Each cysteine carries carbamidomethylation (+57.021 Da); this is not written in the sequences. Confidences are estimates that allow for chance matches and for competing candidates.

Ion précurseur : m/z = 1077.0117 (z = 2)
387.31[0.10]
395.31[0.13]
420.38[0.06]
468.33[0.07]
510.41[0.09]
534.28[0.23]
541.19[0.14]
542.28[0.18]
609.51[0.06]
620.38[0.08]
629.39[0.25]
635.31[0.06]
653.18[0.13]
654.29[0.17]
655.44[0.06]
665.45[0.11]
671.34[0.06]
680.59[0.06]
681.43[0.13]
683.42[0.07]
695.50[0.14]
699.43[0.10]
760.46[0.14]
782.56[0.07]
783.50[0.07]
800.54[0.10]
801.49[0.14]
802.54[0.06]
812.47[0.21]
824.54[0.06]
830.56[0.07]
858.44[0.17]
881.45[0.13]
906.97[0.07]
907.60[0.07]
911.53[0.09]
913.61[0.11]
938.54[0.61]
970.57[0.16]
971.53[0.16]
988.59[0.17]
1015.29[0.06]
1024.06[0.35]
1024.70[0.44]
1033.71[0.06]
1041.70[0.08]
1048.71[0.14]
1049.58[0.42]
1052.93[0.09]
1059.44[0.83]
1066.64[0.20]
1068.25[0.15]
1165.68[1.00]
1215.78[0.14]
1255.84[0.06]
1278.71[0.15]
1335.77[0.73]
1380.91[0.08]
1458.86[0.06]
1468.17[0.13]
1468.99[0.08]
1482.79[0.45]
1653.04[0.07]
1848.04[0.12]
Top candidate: QDEQGLFGIVQGGEYEDLR
Certainty: 0.99
Matched intensity: 51%
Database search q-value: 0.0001
Taxon: Bacillus subtilis
Neutral mass: 2152.009 Da
Order not shown by the fragments: Q1-Q4, G5-L6, Y15-R19
Labelled peaks:
1165.68  y10
1335.77  y12
938.54  y8
1482.79  y13
1049.58  y9-NH3
1066.64  y9
858.44  b8-NH3
988.59  b9
654.29  b6-NH3
970.57  b9-H2O
1068.25  p-H2O²⁺
1278.71  y11
801.49  b7-NH3
541.19  b5-NH3
695.50  y5
1215.78  b11
881.45  y7
800.54  b7-H2O
1653.04  y15
824.54  y6
1458.86  b14
802.54  b7-NH3 13C
1255.84  b12-NH3
671.34  b6
655.44  b6-NH3 13C

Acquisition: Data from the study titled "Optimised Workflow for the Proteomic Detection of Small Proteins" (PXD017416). organism=Bacillus subtilis subsp. subtilis str. 168. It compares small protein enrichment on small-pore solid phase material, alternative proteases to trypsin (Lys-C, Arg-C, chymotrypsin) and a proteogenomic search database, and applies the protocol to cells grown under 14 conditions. Digested with trypsin. Which fragmentation method? CID. MS2 resolution: low (0.5 m/z tolerance).